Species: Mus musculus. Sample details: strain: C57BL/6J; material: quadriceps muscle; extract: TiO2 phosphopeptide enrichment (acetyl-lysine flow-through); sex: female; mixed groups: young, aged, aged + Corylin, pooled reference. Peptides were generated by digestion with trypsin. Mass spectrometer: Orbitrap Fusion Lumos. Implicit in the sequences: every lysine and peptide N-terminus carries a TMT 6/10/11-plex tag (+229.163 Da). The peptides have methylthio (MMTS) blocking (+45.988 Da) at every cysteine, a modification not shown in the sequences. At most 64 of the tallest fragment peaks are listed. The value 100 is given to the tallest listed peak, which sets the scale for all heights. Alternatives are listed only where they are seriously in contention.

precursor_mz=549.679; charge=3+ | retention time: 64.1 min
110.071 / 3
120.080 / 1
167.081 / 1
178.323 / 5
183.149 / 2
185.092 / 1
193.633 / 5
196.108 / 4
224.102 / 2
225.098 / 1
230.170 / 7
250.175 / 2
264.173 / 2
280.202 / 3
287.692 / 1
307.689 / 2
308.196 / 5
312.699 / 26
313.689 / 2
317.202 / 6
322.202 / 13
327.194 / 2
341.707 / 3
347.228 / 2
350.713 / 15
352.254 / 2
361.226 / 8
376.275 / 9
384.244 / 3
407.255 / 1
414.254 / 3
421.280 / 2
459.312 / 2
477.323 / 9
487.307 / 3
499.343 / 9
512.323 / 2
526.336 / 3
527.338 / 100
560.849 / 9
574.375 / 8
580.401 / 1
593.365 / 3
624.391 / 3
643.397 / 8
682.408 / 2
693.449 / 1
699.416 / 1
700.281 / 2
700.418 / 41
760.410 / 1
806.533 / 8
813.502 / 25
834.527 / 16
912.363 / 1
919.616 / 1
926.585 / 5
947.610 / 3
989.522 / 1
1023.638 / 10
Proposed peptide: SPLPPILGS[Dehydrated]PTK (probable, 90%)
Monoisotopic mass: 1646.0173 Da
Backbone bonds with an ion: 11 of 11
From protein: Serine/threonine-protein kinase ULK1 (Ulk1, O70405)
Position in protein: 614-625
Neutral mass: 1646.015 Da
Order not fixed by the main ion series: none
Fragment annotation:
110.071 / 3 (unassigned)
120.080 / 1 (unassigned)
167.081 / 1 (internal S[Dehydrated]P)
178.323 / 5 (unassigned)
183.149 / 2 (unassigned)
185.092 / 1 (unassigned)
193.633 / 5 (unassigned)
196.108 / 4 (unassigned)
224.102 / 2 (internal GS[Dehydrated]P)
225.098 / 1 (unassigned)
230.170 / 7 (intact tag)
250.175 / 2 (unassigned)
264.173 / 2 (unassigned)
280.202 / 3 (unassigned)
287.692 / 1 (y3^2)
307.689 / 2 (unassigned)
308.196 / 5 (internal PLP)
312.699 / 26 (unassigned)
313.689 / 2 (y4-17^2)
317.202 / 6 (b1)
322.202 / 13 (y4^2)
327.194 / 2 (unassigned)
341.707 / 3 (y5-18^2)
347.228 / 2 (unassigned)
350.713 / 15 (y5^2)
352.254 / 2 (unassigned)
361.226 / 8 (unassigned)
376.275 / 9 (y1)
384.244 / 3 (unassigned)
407.255 / 1 (y6^2)
414.254 / 3 (b2)
421.280 / 2 (internal LPPI)
459.312 / 2 (y2-18)
477.323 / 9 (y2)
487.307 / 3 (unassigned)
499.343 / 9 (a3)
512.323 / 2 (y8^2)
526.336 / 3 (unassigned)
527.338 / 100 (b3)
560.849 / 9 (y9^2)
574.375 / 8 (y3)
580.401 / 1 (unassigned)
593.365 / 3 (unassigned)
624.391 / 3 (b4)
643.397 / 8 (y4)
682.408 / 2 (y5-18)
693.449 / 1 (unassigned)
699.416 / 1 (unassigned)
700.281 / 2 (unassigned)
700.418 / 41 (y5)
760.410 / 1 (unassigned)
806.533 / 8 (a6)
813.502 / 25 (y6)
834.527 / 16 (b6)
912.363 / 1 (unassigned)
919.616 / 1 (a7)
926.585 / 5 (y7)
947.610 / 3 (b7)
989.522 / 1 (unassigned)
1023.638 / 10 (y8)